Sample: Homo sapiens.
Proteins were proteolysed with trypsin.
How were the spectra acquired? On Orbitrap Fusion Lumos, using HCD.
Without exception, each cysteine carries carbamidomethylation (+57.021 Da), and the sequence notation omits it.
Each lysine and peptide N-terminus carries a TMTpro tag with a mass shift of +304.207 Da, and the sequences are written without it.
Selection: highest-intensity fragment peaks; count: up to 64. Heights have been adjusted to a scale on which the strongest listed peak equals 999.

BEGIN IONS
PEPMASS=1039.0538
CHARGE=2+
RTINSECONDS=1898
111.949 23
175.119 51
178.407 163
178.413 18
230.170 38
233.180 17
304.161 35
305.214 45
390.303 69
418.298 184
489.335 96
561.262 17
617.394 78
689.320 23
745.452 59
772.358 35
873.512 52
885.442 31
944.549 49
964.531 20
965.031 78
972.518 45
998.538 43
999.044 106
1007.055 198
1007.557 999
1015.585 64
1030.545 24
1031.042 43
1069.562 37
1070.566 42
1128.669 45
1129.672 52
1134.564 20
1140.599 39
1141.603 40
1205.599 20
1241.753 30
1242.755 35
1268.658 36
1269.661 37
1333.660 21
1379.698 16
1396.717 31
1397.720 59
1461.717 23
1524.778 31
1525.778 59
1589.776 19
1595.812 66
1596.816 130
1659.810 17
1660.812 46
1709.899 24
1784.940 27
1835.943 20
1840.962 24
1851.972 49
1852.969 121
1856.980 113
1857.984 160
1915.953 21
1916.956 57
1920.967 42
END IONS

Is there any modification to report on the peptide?
Yes. Modification entry: oxidation on M10.

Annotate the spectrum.
prec-CH4SO(2+) 1007.055, b1 418.298, b2 489.335, b3 617.394, a1 390.303, y14-CH4SO 1595.812, b7 1015.585, b4 745.452, b8+i 1129.672, b5 873.512, y1 175.119, b6 944.549, whole tag 305.214, b8 1128.669, prec-NH3(2+)+i 1031.042, y9-CH4SO+i 1070.566, y10-CH4SO+i 1141.603, y10-CH4SO 1140.599, y9-CH4SO 1069.562, y11-CH4SO+i 1269.661, y11-CH4SO 1268.658, y6-CH4SO 772.358, b9+i 1242.755, y2 304.161, y7-CH4SO 885.442, y13-CH4SO 1524.778, y12-CH4SO 1396.717, b9 1241.753, prec-NH3(2+) 1030.545, y5 689.320, y14 1659.810, y4 561.262

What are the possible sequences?
1. LAQQQAALLM[Oxidation]QQEER, high

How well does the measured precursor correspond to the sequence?
The calculated value is m/z 1039.0552, and the resulting error is -1.3 ppm.

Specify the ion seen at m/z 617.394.
m/z 617.394, ion b3, the first 3 residues (LAQ), charge 1+.